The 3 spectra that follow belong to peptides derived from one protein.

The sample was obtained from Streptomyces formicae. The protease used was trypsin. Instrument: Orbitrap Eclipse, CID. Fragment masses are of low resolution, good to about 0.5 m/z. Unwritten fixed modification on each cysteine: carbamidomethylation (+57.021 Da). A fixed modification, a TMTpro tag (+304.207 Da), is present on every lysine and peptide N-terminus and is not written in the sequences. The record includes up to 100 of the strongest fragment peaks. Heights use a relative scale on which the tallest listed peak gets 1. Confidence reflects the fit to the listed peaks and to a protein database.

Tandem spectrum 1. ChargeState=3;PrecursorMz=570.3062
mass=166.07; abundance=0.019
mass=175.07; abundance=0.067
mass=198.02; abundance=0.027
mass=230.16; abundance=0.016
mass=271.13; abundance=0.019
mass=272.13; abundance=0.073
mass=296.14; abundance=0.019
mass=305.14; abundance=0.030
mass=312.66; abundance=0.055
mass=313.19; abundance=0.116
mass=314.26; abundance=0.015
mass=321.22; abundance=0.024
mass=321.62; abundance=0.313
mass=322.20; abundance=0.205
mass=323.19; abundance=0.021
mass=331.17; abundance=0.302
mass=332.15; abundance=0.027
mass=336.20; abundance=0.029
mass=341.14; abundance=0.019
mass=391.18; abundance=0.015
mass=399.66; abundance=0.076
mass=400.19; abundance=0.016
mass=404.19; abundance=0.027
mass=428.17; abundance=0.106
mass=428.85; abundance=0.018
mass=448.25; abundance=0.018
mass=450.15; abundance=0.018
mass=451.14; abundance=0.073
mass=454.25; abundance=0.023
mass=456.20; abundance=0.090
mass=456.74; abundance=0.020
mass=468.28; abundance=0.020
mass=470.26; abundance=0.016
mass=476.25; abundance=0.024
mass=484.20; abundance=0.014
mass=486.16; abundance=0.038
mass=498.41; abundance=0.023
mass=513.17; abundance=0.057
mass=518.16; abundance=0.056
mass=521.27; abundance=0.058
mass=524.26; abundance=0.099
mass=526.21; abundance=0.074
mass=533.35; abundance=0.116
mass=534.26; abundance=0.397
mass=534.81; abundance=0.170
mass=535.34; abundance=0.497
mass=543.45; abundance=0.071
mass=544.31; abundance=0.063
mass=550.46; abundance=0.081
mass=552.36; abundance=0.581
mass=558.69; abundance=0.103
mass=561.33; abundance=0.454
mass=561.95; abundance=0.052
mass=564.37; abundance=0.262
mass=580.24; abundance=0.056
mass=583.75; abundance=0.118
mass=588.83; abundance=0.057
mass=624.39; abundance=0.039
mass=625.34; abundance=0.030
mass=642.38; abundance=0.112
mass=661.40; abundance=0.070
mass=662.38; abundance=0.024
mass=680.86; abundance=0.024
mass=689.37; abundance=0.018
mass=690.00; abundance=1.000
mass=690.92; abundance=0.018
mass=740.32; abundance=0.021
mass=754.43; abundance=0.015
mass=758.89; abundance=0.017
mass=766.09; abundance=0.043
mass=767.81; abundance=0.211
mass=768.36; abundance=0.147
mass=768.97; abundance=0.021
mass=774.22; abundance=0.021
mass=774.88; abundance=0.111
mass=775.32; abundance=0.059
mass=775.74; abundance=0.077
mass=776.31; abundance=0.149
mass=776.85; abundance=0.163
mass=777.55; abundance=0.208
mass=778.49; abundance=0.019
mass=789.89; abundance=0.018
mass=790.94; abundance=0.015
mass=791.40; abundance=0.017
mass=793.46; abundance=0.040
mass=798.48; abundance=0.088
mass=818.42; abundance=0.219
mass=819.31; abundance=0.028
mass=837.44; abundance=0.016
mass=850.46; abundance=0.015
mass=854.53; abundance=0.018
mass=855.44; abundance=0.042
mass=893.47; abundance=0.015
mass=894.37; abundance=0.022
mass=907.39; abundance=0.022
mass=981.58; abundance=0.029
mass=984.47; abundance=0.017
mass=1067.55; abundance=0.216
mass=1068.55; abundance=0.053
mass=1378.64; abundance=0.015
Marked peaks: 175.07: y1; 272.13: y4^2; 313.19: y2-H2O; 321.62: y5^2; 331.17: y2; 404.19: b1; 456.20: y8^2; 533.35: b2; 534.26: b7^2; 543.45: y4; 564.37: prec-H2O^3; 583.75: b8^2; 588.83: y10^2; 624.39: y5-H2O; 642.38: y5; 661.40: b3; 662.38: b3 M+1; 690.00: b10^2; 767.81: b11^2; 798.48: b4; 855.44: b5; 1067.55: b7; 1068.55: b7 M+1
Sequence: VEQHGPDVPDRR [confident]

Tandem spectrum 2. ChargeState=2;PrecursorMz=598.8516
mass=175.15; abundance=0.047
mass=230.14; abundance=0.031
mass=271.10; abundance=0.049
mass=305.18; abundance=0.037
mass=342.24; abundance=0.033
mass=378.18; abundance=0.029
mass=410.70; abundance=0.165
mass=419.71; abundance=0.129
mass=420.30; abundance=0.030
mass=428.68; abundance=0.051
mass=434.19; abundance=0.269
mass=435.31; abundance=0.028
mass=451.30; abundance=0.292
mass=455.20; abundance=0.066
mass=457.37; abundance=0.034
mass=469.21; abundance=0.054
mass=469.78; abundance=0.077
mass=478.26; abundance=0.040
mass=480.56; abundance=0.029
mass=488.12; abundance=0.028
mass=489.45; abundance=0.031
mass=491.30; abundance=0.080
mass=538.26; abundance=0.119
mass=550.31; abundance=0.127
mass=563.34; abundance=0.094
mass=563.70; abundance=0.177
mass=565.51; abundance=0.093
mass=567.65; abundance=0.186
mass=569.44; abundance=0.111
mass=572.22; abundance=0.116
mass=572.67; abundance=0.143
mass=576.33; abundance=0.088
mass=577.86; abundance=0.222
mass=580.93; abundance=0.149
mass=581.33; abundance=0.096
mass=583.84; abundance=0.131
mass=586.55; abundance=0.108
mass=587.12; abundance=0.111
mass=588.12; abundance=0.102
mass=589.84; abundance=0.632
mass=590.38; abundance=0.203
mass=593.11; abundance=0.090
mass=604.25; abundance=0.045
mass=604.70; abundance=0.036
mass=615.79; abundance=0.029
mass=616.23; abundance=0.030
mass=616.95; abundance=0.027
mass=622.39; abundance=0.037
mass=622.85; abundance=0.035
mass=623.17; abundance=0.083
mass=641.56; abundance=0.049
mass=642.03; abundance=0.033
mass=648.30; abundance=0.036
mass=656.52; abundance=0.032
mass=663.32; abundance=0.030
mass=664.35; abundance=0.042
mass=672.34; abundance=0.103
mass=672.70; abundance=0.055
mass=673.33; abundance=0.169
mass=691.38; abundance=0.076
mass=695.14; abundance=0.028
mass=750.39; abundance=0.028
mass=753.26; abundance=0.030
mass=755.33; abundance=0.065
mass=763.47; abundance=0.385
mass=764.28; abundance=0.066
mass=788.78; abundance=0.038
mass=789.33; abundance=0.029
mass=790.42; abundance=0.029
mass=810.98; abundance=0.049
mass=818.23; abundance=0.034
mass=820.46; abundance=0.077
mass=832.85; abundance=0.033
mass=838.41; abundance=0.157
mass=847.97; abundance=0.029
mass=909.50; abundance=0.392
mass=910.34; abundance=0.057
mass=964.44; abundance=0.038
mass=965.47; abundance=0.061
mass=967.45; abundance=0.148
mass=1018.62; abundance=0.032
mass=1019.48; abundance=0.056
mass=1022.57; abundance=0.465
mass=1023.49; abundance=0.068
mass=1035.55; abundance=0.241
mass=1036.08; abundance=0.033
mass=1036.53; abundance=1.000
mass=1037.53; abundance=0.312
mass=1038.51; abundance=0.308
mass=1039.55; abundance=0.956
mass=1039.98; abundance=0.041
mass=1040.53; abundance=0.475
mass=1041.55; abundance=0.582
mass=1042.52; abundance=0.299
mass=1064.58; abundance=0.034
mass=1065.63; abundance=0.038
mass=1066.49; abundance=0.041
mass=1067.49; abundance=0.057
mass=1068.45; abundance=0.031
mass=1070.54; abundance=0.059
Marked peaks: 175.15: y1; 342.24: y3-NH3; 434.19: b1; 435.31: b1 M+1; 491.30: b2; 576.33: a3 or y5-NH3; 589.84: prec-H2O^2; 673.33: b4-H2O; 691.38: b4; 763.47: y7; 764.28: y7 M+1; 820.46: b5-H2O; 838.41: b5; 909.50: b6; 910.34: b6 M+1; 1022.57: b7; 1023.49: b7 M+1
Sequence: EGISFALR [confident]

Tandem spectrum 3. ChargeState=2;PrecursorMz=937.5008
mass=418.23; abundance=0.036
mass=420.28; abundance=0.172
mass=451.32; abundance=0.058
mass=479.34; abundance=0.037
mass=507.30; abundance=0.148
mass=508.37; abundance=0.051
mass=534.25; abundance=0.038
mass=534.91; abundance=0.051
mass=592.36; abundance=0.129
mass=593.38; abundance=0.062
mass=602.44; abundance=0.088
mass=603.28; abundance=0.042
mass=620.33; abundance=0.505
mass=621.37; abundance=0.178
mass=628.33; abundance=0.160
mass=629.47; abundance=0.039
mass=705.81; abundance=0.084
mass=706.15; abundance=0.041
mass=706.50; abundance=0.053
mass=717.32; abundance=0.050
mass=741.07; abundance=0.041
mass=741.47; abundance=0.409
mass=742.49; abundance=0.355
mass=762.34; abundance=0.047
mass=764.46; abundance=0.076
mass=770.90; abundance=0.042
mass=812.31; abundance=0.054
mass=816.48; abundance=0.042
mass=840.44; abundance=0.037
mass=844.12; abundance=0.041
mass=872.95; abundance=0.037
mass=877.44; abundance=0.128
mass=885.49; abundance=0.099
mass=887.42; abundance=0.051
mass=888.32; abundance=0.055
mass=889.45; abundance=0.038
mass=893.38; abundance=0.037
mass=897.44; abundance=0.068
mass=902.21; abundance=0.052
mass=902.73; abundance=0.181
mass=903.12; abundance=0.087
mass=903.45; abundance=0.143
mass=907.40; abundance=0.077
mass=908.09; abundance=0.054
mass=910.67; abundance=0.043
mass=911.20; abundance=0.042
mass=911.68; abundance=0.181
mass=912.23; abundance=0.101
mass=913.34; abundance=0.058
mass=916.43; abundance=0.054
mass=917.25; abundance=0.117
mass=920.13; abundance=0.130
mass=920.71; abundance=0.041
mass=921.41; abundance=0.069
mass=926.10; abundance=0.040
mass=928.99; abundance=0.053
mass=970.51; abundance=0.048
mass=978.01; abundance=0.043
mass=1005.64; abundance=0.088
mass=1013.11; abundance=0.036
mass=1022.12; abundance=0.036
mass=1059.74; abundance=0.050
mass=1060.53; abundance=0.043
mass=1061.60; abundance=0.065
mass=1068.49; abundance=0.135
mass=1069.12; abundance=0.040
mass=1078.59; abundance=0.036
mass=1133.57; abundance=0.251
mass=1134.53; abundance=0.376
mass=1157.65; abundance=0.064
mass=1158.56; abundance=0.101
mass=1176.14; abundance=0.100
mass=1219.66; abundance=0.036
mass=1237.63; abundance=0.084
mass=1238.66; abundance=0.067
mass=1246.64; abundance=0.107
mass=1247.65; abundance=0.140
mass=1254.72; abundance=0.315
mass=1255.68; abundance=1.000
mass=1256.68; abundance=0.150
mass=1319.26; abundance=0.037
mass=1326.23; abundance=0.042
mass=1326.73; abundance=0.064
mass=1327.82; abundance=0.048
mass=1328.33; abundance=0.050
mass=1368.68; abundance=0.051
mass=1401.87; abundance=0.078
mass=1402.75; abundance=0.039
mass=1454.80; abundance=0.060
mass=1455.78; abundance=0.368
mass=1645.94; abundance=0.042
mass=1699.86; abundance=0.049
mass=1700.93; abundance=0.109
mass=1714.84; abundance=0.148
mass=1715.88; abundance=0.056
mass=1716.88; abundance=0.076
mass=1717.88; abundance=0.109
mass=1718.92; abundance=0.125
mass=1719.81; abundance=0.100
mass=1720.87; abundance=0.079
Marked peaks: 418.23: y3; 420.28: b1; 479.34: a2; 507.30: b2; 508.37: b2 M+1; 592.36: a3; 602.44: b3-H2O; 603.28: b3-H2O M+1; 620.33: b3; 621.37: b3 M+1; 628.33: y5; 629.47: y5 M+1; 717.32: b4; 741.47: y6; 1133.57: b8; 1157.65: y10; 1237.63: y11-NH3; 1238.66: y11-NH3 M+1; 1246.64: b9; 1254.72: y11; 1454.80: y13; 1699.86: b13
Sequence: DSLPPGFDLPLQDR [confident]

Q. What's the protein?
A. Geranylgeranyl diphosphate reductase (KY5_0867c, A0A291Q323).

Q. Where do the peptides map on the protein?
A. DSLPPGFDLPLQDR (63-76), VEQHGPDVPDRR (131-142), EGISFALR (293-300).

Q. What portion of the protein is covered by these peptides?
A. That is 34 of 400 residues, so 8%.